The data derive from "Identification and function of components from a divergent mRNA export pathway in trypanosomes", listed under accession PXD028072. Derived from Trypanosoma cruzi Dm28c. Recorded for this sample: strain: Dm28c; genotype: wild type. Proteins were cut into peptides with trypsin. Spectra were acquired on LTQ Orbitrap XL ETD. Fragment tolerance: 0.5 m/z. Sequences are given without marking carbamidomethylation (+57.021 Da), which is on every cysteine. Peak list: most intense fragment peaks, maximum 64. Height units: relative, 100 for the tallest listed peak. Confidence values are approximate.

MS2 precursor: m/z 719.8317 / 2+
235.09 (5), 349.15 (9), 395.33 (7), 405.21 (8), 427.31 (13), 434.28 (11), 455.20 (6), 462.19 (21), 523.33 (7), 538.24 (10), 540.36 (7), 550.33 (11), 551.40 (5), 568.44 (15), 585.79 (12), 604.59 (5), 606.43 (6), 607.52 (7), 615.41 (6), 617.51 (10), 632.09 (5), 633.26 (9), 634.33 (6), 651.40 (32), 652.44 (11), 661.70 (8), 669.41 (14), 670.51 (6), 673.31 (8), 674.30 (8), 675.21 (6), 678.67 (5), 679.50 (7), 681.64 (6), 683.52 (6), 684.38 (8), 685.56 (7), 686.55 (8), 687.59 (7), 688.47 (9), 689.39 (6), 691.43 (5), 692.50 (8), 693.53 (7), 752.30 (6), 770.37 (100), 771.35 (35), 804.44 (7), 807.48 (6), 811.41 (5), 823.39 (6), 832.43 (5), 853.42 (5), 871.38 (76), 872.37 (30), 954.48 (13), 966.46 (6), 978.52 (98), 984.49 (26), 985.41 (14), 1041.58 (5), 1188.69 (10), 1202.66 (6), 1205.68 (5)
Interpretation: YSGFLTPYDTM[+15.9949]K
Chance of being right: 99%
PTMs: oxidation on M11; Chemical formula: C66H95N13O21S; Precursor error: +0.2 ppm; Matched intensity: 54%; Bonds covered: 6 of 11; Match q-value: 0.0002; Protein's organism: Trypanosoma cruzi; Order not fixed by the main ion series: Y1-S2, G3-F4, Y8-D9, T10-K12
Peak assignments:
y3: 395.33
a4 or y7-H2O++: 427.31
b4: 455.20
a5: 540.36
b5-H2O: 550.33
b5-H2O isotope: 551.40
b5: 568.44
y10-H2O++: 585.79
b6-H2O: 651.40
b6-H2O isotope: 652.44
b6: 669.41
b6 isotope: 670.51
y5: 673.31
y6-H2O: 752.30
y6: 770.37
y6 isotope: 771.35
y7-H2O: 853.42
y7: 871.38
y7 isotope: 872.37
y8-H2O: 966.46
y8: 984.49
y8 isotope: 985.41
y10: 1188.69